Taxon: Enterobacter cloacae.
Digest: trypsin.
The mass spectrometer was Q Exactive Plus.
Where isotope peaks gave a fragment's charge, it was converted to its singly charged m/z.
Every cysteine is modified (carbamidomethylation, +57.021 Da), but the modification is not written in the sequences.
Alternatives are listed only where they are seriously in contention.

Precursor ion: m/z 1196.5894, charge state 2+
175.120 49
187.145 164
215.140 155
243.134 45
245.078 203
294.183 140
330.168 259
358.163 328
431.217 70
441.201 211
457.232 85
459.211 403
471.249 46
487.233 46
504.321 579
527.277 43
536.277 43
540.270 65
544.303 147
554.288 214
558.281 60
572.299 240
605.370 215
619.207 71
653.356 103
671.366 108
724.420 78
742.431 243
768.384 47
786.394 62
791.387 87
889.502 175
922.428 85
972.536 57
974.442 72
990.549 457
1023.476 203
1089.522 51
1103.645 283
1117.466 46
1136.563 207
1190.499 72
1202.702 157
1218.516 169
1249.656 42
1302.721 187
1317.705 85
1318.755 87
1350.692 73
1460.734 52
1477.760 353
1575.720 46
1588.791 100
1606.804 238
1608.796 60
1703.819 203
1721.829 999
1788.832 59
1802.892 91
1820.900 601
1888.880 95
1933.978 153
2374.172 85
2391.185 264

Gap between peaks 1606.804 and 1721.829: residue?
The residue matching the gap of 115.025 is aspartate (D), residue mass 115.027.

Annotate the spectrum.
mz,ion
187.145,a2
215.140,b2
243.134,int. EL
245.078,int. DE
294.183,y2
330.168,b3
358.163,int. LDE
431.217,a4
441.201,b4-H2O
457.232,int. DELV
459.211,b4
471.249,int. LDEL
487.233,int. TFHT
504.321,y4
544.303,a5
554.288,b5-H2O
572.299,b5
605.370,y5
653.356,b6-H2O
671.366,b6
724.420,y6-H2O
742.431,y6
768.384,b7-H2O
786.394,b7
889.502,y7
972.536,y8-H2O
990.549,y8
1089.522,y18++
1190.499,b10
1202.702,y10
1460.734,y12-NH3
1477.760,y12
1588.791,y13-H2O
1606.804,y13
1703.819,y14-H2O
1721.829,y14
1802.892,y15-H2O
1820.900,y15
1888.880,b16
1933.978,y16

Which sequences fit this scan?
TLDELVDECDVITFHTPLFK
Match probability: 0.99
Other contenders: n/a